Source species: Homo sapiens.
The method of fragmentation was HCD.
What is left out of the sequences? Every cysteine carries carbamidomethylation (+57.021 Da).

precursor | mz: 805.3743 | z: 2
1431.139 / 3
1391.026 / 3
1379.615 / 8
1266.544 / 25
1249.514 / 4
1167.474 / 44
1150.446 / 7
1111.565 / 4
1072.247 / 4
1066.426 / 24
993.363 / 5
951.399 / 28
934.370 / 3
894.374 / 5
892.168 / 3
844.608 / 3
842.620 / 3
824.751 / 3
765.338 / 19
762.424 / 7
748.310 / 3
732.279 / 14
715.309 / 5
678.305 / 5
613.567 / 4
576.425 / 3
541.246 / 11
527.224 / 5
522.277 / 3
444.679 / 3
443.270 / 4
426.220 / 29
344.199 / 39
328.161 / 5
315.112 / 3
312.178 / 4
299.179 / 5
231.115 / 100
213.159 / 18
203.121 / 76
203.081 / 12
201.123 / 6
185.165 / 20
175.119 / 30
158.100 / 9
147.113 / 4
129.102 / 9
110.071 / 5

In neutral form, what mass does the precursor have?
In daltons, 1608.734, from (m/z − 1.00728) × 2.

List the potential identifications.
MVIVTDGESHDNHR
Probability correct: 99%

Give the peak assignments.
- 175.119: y1
- 312.178: y2
- 426.220: y3
- 541.246: y4
- 678.305: y5
- 765.338: y6
- 894.374: y7
- 951.399: y8
- 1066.426: y9
- 1167.474: y10
- 1266.544: y11
- 1379.615: y12
- 231.115: b2
- 344.199: b3
- 443.270: b4
- 748.310: y6-17
- 934.370: y8-17
- 1150.446: y10-17
- 1249.514: y11-17
- 203.121: a2
- 185.165: int. VI-28
- 201.123: int. VT
- 213.159: int. VI
- 110.071: imm(H)